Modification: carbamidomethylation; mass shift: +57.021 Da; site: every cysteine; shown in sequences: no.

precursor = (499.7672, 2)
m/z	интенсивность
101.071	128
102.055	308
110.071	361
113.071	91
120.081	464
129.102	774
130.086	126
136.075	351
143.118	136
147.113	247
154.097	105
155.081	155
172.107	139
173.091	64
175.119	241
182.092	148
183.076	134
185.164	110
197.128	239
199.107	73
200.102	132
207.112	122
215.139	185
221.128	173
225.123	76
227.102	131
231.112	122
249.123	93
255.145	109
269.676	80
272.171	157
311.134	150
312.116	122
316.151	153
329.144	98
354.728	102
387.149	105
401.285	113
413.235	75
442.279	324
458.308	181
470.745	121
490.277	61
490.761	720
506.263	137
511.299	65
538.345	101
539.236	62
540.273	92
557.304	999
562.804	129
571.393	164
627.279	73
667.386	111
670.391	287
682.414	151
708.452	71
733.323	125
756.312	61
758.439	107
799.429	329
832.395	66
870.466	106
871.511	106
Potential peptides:
* QAEIN[+0.9840]GLPR [toss-up, 50%]
* QAELN[+0.9840]GLPR [toss-up, 50%]
Mass alone cannot separate the I and L versions.
Neutral mass: 997.520 Da
What each peak is under the best match:
mz,ion
175.119,y1+
272.171,y2+
442.279,y4+
557.304,y5+
670.391,y6+
799.429,y7+
870.466,y8+
200.102,b2+
329.144,b3+
255.145,y2-NH3+
540.273,y5-NH3+
182.092,b2-H2O+
183.076,b2-NH3+
311.134,b3-H2O+
312.116,b3-NH3+
101.071,a1+
172.107,a2+
490.761,prec-H2O++
102.055,immonium E

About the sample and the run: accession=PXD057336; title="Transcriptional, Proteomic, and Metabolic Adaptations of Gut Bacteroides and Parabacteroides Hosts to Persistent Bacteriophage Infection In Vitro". The proteins were cleaved with trypsin. Precursors were fragmented using HCD; instrument: Orbitrap Exploris 480.